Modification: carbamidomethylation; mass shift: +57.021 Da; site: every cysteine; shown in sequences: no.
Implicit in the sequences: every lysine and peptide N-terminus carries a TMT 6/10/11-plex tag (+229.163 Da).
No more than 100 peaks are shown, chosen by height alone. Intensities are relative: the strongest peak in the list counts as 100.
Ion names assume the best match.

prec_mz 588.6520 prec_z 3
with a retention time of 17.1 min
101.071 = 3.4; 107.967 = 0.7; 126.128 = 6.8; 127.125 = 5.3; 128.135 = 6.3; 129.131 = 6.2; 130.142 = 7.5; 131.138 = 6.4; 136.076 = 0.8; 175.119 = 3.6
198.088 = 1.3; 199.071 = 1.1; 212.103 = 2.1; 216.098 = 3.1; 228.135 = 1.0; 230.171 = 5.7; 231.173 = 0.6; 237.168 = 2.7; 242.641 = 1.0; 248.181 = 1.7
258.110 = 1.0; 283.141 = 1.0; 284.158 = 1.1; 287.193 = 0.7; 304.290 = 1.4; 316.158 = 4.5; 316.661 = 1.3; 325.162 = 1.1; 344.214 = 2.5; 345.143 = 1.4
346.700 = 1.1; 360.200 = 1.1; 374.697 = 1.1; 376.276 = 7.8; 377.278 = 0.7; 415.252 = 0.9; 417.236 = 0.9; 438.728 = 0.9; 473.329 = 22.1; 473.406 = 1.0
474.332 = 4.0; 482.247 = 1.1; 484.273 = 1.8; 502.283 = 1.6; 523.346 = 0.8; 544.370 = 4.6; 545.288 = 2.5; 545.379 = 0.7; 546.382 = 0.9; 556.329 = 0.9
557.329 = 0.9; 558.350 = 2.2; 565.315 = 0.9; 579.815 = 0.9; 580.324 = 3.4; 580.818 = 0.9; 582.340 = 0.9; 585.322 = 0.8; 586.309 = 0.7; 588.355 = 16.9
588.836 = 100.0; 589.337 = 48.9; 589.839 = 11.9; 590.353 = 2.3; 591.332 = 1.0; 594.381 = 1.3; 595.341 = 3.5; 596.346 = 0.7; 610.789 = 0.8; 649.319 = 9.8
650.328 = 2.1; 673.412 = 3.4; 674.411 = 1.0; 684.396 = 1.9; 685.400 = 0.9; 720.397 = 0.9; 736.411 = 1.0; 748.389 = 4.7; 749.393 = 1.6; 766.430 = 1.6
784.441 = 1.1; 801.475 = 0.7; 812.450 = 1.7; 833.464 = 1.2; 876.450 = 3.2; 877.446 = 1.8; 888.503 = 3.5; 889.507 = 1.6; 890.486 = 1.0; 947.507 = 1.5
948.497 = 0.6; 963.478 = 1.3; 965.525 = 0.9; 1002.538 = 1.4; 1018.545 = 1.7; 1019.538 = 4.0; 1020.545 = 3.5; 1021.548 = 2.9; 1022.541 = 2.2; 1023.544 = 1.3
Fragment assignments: imm Q at 101.071 | tag reporter at 126.128 | tag reporter at 127.125 | tag reporter at 128.135 | tag reporter at 129.131 | tag reporter at 130.142 | tag reporter at 131.138 | internal QS-H2O at 198.088 | internal QS at 216.098 | internal VQ at 228.135 | whole tag at 230.171 | whole tag 13C at 231.173 | y2++ at 237.168 | internal QE at 258.110 | b1 at 344.214 | internal SQE at 345.143 | y1 at 376.276 | y1 13C at 377.278 | b2 at 415.252 | y2 at 473.329 | y2 13C at 474.332 | b3-H2O at 484.273 | b3 at 502.283 | y3 at 544.370 | y3 13C at 545.379 | b4-CH4SO at 585.322 | b4 at 649.319 | b4 13C at 650.328 | y4 at 673.412 | y4 13C at 674.411 | a5 at 720.397 | b5 at 748.389 | b5 13C at 749.393 | y5-NH3 at 784.441 | y5 at 801.475 | b6-CH4SO at 812.450 | b6 at 876.450 | b6 13C at 877.446 | y6 at 888.503 | y6 13C at 889.507 | b7 at 963.478
Sequences that fit: {"NASM[+15.9949]VQSQEAPK": 0.99}
PTMs: oxidation on M4; Formula: C68[13C]8H128N18[15N]2O25S; Theoretical neutral mass: 1762.9289 Da; Share of listed intensity explained: 36%; Bond coverage: 11 of 11; Source protein: Ribosome-binding protein 1 (Rrbp1, F1M853); Position in protein: 661-672; Precursor neutral mass: 1762.934 Da; Residues the ladder does not order: none
Further peaks fit a co-eluting peptide: GGPPGPPVNR (2+), giving y1 at 175.119 | y5 at 582.340 | b5 at 595.341 | y7 at 736.411 | y8 at 833.464 | y9 at 890.486

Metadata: Species: Rattus norvegicus. Conditions of this sample: material: adenohypophysis; multiplexed conditions: negative control and GnRH (gonadorelin) treated. The enzyme used for digestion was trypsin. Acquisition: HCD on Q Exactive HF.